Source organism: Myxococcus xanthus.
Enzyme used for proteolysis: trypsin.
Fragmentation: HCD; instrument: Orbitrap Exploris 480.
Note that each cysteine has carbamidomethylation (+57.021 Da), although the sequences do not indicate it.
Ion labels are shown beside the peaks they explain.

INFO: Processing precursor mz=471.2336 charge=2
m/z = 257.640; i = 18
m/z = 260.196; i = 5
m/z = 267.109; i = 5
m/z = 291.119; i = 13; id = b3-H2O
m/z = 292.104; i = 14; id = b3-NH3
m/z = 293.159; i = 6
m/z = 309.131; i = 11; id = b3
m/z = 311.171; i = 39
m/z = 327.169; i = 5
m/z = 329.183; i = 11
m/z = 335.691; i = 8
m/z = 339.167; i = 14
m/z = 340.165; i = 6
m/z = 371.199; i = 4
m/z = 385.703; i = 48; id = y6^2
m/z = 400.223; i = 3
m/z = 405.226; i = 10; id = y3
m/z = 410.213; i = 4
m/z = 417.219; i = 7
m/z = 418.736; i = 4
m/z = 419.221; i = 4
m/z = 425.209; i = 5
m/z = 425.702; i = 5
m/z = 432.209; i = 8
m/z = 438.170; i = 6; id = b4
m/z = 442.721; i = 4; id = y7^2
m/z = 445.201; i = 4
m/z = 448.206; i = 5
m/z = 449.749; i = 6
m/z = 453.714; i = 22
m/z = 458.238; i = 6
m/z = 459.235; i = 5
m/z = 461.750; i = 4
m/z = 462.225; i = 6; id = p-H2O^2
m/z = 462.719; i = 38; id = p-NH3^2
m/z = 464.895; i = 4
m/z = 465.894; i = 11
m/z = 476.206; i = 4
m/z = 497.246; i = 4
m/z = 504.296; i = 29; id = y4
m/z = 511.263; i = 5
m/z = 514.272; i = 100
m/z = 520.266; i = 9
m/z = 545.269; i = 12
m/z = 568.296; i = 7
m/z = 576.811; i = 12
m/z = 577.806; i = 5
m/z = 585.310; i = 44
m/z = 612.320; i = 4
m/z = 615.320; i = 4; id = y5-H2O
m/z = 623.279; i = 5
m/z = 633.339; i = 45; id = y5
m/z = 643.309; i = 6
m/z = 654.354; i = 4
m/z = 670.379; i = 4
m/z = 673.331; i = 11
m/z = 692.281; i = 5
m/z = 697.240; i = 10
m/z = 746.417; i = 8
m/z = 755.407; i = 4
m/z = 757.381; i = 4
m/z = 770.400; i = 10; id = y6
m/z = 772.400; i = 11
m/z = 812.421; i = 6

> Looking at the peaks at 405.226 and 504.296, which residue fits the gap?
The step is 99.070; valine (V) has residue mass 99.068 and matches it.

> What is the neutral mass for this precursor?
Neutral mass: 940.453 Da; formula: (m/z − 1.00728) × 2.

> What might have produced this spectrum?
{"GNHEVMVR": "secure, 99%"}

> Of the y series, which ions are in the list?
y3, y4, y5, y6 and y7.

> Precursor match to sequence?
The calculated m/z equals 471.2347; accordingly, the error equals -2.4 ppm.

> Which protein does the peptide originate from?
Aconitate hydratase (acnA, A0A7Y4IGI1), residues 729 to 736; number of other genes with the same peptide: 1.